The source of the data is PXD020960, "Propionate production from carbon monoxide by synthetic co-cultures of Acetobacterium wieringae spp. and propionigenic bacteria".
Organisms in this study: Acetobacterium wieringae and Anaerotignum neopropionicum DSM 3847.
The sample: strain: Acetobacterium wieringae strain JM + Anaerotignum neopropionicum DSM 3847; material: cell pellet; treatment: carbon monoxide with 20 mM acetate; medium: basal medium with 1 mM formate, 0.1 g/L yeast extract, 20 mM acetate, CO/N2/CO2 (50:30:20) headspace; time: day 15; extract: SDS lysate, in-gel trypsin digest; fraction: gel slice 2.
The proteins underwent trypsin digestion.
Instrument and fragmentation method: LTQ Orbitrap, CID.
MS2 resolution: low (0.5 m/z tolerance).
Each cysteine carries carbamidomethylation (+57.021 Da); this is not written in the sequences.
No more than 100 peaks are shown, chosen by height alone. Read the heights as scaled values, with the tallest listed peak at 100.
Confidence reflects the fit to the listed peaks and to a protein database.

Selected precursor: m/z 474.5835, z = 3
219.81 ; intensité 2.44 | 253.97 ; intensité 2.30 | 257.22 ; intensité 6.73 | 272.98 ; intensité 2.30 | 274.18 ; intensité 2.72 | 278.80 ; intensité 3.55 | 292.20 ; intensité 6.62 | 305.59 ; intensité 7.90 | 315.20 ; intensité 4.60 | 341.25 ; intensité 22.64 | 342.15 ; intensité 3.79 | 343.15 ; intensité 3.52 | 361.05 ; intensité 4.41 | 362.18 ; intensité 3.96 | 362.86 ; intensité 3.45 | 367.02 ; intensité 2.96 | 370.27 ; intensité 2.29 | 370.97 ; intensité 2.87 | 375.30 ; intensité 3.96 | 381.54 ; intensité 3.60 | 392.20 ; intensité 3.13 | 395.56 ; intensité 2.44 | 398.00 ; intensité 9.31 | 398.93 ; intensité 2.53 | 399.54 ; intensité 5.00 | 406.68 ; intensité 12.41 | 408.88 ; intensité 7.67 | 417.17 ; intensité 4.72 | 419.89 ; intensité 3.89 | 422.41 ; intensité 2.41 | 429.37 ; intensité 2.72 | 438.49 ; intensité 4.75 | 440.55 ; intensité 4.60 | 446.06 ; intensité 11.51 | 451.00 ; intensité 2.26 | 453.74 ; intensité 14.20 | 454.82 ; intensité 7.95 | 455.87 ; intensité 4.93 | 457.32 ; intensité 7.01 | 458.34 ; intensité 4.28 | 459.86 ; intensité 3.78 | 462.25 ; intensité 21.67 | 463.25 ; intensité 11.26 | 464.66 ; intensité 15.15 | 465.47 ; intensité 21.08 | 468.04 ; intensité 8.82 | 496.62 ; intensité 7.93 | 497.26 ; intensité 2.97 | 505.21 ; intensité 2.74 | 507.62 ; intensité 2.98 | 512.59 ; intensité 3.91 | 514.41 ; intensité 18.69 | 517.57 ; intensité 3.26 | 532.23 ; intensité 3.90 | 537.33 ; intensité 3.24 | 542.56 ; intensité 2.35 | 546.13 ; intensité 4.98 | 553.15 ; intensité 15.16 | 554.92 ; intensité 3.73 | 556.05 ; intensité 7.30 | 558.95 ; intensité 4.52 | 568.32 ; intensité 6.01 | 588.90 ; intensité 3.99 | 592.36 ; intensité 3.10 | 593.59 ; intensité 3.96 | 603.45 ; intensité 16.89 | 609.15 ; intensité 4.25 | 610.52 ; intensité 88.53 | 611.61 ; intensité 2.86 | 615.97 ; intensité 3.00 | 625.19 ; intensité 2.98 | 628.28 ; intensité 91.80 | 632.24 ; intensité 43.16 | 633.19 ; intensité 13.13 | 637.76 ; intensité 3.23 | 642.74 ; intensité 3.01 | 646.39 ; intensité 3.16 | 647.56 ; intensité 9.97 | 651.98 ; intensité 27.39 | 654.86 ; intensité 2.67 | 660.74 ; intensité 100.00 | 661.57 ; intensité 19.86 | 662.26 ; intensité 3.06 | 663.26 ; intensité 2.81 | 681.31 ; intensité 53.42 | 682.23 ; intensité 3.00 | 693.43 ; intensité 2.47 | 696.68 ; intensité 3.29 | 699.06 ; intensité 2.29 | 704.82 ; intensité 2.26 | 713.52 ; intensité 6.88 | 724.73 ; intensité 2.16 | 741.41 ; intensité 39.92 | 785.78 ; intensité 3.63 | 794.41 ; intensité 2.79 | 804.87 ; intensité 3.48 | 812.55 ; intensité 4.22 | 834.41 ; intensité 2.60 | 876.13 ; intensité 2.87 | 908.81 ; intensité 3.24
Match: RIEDNLAGDYKK
Assignment confidence: very strong, 99%
Calculated mass: 1420.7310 Da
Share of listed intensity explained: 36%
Measured neutral mass: 1420.729 Da
Stretches of unproven order: R1-D4, D9-K12
Annotated peaks: y(4)+ (553.15), y(5)+ (610.52), y(6)+ (681.31), y(6)++ (341.25), b(4)+ (514.41), b(5)+ (628.28), b(6)+ (741.41), b(7)++ (406.68), y(7)++ or b(7)-H2O++ (398.00), y(5)+ iso1 (611.61), y(6)+ iso1 (682.23)